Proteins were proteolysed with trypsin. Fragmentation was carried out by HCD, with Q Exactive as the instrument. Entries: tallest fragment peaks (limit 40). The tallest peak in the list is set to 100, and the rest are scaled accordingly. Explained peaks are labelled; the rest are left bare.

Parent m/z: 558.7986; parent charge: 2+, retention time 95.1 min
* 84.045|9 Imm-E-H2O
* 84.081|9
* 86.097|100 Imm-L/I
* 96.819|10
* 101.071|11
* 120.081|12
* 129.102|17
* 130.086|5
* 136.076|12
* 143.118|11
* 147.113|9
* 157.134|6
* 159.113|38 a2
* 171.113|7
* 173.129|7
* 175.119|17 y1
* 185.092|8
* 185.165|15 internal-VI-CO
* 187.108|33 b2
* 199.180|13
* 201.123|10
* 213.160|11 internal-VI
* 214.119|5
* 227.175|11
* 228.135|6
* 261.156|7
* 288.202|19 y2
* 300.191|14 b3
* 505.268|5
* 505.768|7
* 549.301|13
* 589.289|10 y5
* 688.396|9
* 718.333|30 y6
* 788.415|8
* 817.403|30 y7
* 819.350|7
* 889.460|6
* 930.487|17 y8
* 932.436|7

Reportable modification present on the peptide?
The answer is no.

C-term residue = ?
Residue: arginine (R).

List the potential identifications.
SVIVEEGDLR - secure

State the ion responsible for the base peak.
The peak at m/z 86.097 is the ion Imm-L/I, which here means the immonium ion of leucine or isoleucine.

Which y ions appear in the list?
y1, y2, y5, y6, y7 and y8.